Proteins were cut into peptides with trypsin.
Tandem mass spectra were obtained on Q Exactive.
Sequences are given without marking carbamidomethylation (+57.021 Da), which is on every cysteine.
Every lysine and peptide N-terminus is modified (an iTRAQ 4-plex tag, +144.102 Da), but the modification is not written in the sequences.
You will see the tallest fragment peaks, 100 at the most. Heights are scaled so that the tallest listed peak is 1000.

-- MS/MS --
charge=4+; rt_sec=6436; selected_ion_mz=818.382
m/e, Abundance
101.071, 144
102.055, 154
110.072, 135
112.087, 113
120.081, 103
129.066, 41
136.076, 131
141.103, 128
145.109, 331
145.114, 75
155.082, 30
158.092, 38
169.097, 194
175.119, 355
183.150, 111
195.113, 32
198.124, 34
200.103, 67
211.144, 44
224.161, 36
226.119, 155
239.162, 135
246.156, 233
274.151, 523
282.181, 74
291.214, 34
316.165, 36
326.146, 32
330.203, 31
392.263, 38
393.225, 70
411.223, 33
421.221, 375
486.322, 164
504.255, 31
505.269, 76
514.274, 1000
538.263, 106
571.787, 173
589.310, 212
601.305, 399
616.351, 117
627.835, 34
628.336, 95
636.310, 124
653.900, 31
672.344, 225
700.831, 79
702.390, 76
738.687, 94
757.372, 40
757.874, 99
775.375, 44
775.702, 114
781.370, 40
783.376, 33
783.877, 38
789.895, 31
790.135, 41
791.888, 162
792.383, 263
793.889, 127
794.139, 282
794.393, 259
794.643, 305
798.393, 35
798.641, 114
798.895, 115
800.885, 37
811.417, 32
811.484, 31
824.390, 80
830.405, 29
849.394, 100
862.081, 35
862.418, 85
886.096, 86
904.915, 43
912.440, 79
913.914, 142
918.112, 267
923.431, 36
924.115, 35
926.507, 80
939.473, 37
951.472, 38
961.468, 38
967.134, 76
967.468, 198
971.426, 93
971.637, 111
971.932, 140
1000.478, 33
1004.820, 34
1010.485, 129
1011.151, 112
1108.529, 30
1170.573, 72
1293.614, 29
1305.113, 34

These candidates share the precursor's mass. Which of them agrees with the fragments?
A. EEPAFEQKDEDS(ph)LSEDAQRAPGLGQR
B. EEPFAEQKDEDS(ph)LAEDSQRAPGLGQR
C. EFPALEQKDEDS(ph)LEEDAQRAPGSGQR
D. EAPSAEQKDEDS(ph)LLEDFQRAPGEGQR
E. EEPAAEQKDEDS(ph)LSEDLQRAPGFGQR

Answer: C
Compare the matched b and y ions: 2 for A, 2 for B, 14 for C, 2 for D and 2 for E.

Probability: 99%
Interpreted peaks: 514.274 (y10²⁺); 274.151 (b1); 601.305 (y6); 421.221 (b2); 175.119 (y1); 145.109 (intact tag); 794.643 (precursor-H3PO4⁴⁺ 3rd isotope); 794.139 (precursor-H3PO4⁴⁺ isotope); 792.383 (y15-H3PO4²⁺ isotope); 794.393 (precursor-H3PO4⁴⁺ 2nd isotope); 246.156 (a1); 672.344 (y7); 589.310 (b4); 169.097 (internal PA); 571.787 (y11²⁺); 791.888 (y15-H3PO4²⁺); 226.119 (internal APG); 102.055 (immonium E); 101.071 (immonium Q); 913.914 (y17-H3PO4²⁺); 971.932 (y18-H3PO4²⁺ isotope); 141.103 (internal PA-CO); 793.889 (precursor-H3PO4⁴⁺); 636.310 (y12²⁺); 616.351 (b8²⁺); 112.087 (immonium R-NH3); 120.081 (immonium F); 849.394 (y16-H3PO4²⁺); 971.426 (y18-H3PO4²⁺); 700.831 (y13²⁺); 702.390 (b5); 505.269 (y10-H2O²⁺); 282.181 (internal PAL); 393.225 (a2); 200.103 (internal AQ); 757.372 (y14²⁺); 951.472 (b14-H3PO4²⁺); 158.092 (y1-NH3); 939.473 (y9-NH3); 316.165 (internal FPA); 411.223 (internal PALE); 811.417 (y8-NH3); 504.255 (y5); 811.484 (internal PALEQK); 155.082 (internal PG); 830.405 (b12-H3PO4²⁺)